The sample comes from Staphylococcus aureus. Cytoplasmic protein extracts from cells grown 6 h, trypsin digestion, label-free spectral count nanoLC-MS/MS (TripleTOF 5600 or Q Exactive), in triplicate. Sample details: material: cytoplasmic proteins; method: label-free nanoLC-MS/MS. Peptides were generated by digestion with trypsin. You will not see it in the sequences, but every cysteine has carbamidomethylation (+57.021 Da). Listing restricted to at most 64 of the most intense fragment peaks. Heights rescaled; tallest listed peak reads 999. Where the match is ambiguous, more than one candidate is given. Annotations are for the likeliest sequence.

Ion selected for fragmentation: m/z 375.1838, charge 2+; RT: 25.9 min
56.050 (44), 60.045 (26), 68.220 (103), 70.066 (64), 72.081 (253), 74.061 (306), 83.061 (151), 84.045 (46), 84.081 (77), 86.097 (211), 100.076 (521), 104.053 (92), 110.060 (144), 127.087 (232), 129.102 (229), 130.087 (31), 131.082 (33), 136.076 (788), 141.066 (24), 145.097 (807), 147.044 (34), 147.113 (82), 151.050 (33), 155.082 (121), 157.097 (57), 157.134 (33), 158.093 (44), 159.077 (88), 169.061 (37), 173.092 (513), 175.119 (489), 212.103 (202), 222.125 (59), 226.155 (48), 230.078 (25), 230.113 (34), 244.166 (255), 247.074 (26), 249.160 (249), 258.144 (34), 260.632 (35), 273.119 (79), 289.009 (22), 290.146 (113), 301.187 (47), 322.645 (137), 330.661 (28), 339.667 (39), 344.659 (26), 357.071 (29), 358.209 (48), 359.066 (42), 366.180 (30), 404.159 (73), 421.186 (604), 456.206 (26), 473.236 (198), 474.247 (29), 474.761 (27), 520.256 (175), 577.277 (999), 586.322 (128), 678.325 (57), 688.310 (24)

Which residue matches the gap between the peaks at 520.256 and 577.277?
Gap 57.021: glycine (G), residue mass 57.021.

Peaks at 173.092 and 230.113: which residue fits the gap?
The gap amounts to 57.021; the matching residue is glycine (G) at residue mass 57.021.

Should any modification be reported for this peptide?
Negative.

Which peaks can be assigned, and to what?
y1	175.119
y2	290.146
y3	421.186
y4	520.256
y4 2+	260.632
y5	577.277
y6	678.325
y6 2+	339.667
b2	173.092
b3	230.113
y1-NH3	158.093
y2-NH3	273.119
y3-NH3	404.159
y6-H2O 2+	330.661
b2-H2O	155.082
b3-H2O	212.103
a2	145.097
p-H2O 2+	366.180
int(GV-CO)	129.102
int(TG-CO)	131.082
int(TG-H2O)	141.066
int(GV)	157.097
int(TG)	159.077
int(MD)	247.074
int(TGV)	258.144
Imm-V	72.081
Imm-T	74.061
Imm-M	104.053

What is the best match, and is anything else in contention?
ATGVMDR [0.99]

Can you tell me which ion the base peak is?
mz=577.277; ion=y5; description=the last 5 residues (GVMDR), charge 1+

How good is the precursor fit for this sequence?
Theory gives m/z 375.1842; the error is then -1.0 ppm.

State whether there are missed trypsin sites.
None present.